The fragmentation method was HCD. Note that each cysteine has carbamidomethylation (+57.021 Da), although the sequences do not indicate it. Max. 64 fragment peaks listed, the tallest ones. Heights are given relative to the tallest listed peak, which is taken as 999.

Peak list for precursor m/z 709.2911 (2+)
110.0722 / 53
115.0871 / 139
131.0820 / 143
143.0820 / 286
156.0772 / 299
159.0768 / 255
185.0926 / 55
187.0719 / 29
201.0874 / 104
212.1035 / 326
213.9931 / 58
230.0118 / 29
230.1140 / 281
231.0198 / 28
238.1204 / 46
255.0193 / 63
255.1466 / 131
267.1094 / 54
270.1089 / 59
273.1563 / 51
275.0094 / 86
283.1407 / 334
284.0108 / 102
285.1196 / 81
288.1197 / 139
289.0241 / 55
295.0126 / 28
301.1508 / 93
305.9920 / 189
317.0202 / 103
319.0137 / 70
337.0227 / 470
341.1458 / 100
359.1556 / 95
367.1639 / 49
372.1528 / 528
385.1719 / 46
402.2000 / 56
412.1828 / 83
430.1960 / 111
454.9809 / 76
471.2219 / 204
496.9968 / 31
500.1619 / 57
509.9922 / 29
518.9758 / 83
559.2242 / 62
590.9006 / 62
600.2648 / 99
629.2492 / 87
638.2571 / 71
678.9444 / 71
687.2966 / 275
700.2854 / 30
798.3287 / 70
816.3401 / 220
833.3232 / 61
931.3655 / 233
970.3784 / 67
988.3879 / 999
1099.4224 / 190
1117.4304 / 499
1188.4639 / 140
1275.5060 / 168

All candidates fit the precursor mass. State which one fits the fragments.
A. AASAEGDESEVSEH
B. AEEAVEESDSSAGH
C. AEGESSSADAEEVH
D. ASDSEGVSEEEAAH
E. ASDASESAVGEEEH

Candidate A. In terms of matched b and y ions, the counts are 18 for A, 2 for B, 3 for C, 2 for D and 3 for E.

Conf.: almost certain
Fragment matches:
110.0722  imm. H
115.0871  a2
131.0820  int AS-CO
143.0820  b2
156.0772  y1
159.0768  int AS
187.0719  int EG
201.0874  int AE
212.1035  b3-H2O
230.1140  b3
267.1094  y2-H2O
270.1089  int SAE-H2O
273.1563  a4
283.1407  b4-H2O
285.1196  y2
288.1197  int SAE
301.1508  b4
359.1556  int ASAE
372.1528  y3
402.2000  a5
412.1828  b5-H2O
430.1960  b5
471.2219  y4
559.2242  y10++
600.2648  y5
629.2492  y12-H2O++
638.2571  y12++
687.2966  y6
700.2854  parent-H2O++
798.3287  y7-H2O
816.3401  y7
931.3655  y8
970.3784  y9-H2O
988.3879  y9
1099.4224  y10-H2O
1117.4304  y10
1188.4639  y11
1275.5060  y12